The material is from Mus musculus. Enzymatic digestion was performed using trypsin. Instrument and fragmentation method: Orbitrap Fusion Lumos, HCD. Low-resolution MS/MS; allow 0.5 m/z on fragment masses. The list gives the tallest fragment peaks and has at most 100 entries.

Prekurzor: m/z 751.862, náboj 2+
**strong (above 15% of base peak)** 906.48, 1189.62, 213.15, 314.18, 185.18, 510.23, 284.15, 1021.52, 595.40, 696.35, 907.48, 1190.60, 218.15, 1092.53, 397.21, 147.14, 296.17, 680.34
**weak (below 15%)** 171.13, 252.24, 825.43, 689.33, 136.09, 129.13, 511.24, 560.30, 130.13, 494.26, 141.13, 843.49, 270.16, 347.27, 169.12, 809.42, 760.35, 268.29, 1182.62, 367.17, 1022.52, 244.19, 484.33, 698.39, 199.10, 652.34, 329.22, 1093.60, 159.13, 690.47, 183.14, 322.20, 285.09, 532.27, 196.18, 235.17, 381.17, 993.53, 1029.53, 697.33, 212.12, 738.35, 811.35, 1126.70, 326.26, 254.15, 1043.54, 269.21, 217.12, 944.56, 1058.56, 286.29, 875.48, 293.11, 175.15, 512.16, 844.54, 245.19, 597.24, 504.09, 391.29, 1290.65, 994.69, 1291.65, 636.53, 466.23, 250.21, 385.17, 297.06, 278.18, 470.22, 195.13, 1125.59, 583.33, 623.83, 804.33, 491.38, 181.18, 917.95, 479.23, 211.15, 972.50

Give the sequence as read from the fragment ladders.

Neutral mass 1501.709 Da (precursor m/z 751.862, 2+).

The y series is read from the C-terminus and starts from water plus a proton (19.018):
y1 147.14: +128.12 = K/Q
y2 218.15: +71.01 = A
y3 347.27: +129.12 = E
y4 510.23: +162.96 = Y
y5 696.35: +186.12 = W
y6 809.42: +113.07 = L/I
y7 906.48: +97.06 = P
y8 1021.52: +115.04 = D
y9 1092.53: +71.01 = A
y10 1189.62: +97.09 = P
y11 1290.65: +101.03 = T
Step from the final y ion to the whole peptide (MH+): 212.07 = a gap that may be D + P, or L/I + V (this step gives no order)

b series (read from the N-terminus; start 1.007, a proton):
b2 213.15: +212.14 = a gap that may be D + P, or L/I + V (this step gives no order)
b3 314.18: +101.03 = T
b? 597.24: +283.06 = a gap that may be P + W (this step gives no order)
b? 993.53: +396.29 = a stretch that the mass alone does not identify

Together the steps give [212.14]TPADPLWYEA(K/Q), with each open stretch written as its mass. L = Leu or Ile.

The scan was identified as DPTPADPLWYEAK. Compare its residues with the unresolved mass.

The gap of 212.14 is DP, calculated 212.080.
The whole peptide comes to 1501.709 Da, against 1501.709 measured.

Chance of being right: 99%
Matched peaks:
y1: 147.14
y2: 218.15
y3: 347.27
y4: 510.23
y5: 696.35
y6: 809.42
y7: 906.48
y8: 1021.52
y9: 1092.53
y10: 1189.62
y10^2: 595.40
y11: 1290.65
b2: 213.15
b3: 314.18
b6: 597.24
b9: 993.53
y1-H2O: 129.13
y3-H2O: 329.22
b2-H2O: 195.13
b3-H2O: 296.17
a2: 185.18
immonium Y: 136.09
immonium W: 159.13
y4 isotope: 511.24
y5 isotope: 697.33
y7 isotope: 907.48
y8 isotope: 1022.52
y9 isotope: 1093.60
y10 isotope: 1190.60
y11 isotope: 1291.65